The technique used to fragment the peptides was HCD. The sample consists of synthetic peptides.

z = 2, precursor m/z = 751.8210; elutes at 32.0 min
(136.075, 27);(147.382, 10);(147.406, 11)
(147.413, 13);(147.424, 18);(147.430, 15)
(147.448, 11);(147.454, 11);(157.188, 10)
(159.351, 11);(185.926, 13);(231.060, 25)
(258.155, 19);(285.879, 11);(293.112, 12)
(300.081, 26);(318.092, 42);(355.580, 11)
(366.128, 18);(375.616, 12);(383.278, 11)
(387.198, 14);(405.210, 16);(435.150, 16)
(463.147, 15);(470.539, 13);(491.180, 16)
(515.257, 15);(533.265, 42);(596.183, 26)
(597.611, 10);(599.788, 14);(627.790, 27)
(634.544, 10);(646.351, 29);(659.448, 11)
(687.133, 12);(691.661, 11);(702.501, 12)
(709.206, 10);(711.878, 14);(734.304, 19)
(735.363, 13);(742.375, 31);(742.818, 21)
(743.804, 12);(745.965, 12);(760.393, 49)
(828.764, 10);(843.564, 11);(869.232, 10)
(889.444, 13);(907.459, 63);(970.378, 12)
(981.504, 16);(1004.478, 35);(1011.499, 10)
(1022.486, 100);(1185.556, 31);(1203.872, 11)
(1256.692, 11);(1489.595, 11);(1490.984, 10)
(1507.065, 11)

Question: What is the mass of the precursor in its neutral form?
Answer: 1501.627 Da; that is (m/z − 1.00728) times 2.

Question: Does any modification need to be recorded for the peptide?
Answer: No, none to report.

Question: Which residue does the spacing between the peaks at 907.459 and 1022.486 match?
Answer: It works out to 115.027, which fits aspartate (D) (residue mass 115.027).

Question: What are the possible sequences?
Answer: {"DDSYDFNLQETR": "99%"}

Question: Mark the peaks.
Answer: 1022.486 is y8+, 907.459 is y7+, 760.393 is y6+, 533.265 is y4+, 318.092 is b3+, 1004.478 is y8-H2O+, 1185.556 is y9+, 742.375 is y6-H2O+, 646.351 is y5+, 627.790 is y10-H2O++, 136.075 is Imm-Y, 596.183 is b5+, 300.081 is b3-H2O+, 231.060 is b2+, 742.818 is precursor-H2O++, 258.155 is y2-H2O+, 366.128 is int. DSY, 405.210 is y3+, 515.257 is y4-H2O+, 463.147 is b4-H2O+, 387.198 is y3-H2O+, 889.444 is y7-H2O+, 970.378 is b8+

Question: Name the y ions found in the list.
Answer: y3, y4, y5, y6, y7, y8 and y9.

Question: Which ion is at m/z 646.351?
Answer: m/z 646.351 is due to y5+, that is, the last 5 residues (LQETR), charge 1+.

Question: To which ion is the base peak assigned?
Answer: The ion y8+ accounts for m/z 1022.486: the last 8 residues (DFNLQETR), charge 1+.

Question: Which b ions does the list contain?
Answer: b2, b3, b5 and b8.